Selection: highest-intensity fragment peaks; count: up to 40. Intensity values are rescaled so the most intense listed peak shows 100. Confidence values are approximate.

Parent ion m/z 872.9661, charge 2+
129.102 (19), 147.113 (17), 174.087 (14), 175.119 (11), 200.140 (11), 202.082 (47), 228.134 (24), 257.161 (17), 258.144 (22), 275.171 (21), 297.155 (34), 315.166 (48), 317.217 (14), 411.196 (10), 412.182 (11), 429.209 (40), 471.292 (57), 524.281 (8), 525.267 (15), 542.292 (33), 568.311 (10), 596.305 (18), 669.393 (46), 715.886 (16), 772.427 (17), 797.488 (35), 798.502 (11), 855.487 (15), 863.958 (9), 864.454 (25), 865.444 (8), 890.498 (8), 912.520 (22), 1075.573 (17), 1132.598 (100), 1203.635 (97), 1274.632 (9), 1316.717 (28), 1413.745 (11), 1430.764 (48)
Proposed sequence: NSINLAGYDKPTPVQK
ID confidence: confident
Modified residues: none | Chemical formula: C77H125N21O25 | Intensity explained: 92% | Cleavages seen: 12 of 15 | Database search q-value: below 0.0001 | Observed mass: 1743.918 Da | Order not shown by the fragments: N1-S2, P11-T12, P13-V14
Fragment assignments:
y1	147.113
y2	275.171
y4	471.292
y6	669.393
y7	797.488
y8	912.520
y9	1075.573
y10	1132.598
y11	1203.635
y12	1316.717
y13	1430.764
y13^2+	715.886
y14^2+	772.427
b2	202.082
b3	315.166
b4	429.209
b5	542.292
b12	1274.632
y1-H2O	129.102
y2-H2O	257.161
y2-NH3	258.144
y13-NH3	1413.745
b3-H2O	297.155
b4-H2O	411.196
b4-NH3	412.182
b5-H2O	524.281
b5-NH3	525.267
b6-NH3	596.305
a2	174.087
prec-H2O^2+	863.958
prec-NH3^2+	864.454
int. IN-CO	200.140
int. IN	228.134

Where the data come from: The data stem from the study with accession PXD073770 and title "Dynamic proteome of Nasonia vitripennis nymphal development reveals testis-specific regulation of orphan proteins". The sample comes from Nasonia vitripennis. Peptides were generated by digestion with trypsin. Spectrometer: Q Exactive HF.